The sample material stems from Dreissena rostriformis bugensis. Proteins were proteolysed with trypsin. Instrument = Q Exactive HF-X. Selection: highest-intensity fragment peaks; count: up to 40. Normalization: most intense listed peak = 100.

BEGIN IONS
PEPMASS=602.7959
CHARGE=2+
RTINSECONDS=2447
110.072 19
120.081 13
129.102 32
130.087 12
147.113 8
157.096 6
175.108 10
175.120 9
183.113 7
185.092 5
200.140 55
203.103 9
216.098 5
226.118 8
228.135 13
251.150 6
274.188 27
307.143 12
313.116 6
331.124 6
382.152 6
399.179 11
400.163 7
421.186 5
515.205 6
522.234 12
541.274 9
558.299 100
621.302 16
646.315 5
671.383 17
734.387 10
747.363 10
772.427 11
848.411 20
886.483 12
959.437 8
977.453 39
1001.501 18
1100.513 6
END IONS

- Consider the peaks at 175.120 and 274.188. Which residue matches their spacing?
  Spacing 99.068 -> valine (V), residue mass 99.068.

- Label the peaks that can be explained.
  175.120	y1+
274.188	y2+
646.315	y5+
747.363	y6+
848.411	y7+
977.453	y8+
228.135	b2+
959.437	y8-H2O+
200.140	a2+

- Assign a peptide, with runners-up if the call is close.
  NIETTQEDVR (confident)
Probable second peptide in the scan: TTDNTLPGTQR (2+), giving b2+ 203.103, y5+ 558.299, y6+ 671.383, y7+ 772.427, y9+ 1001.501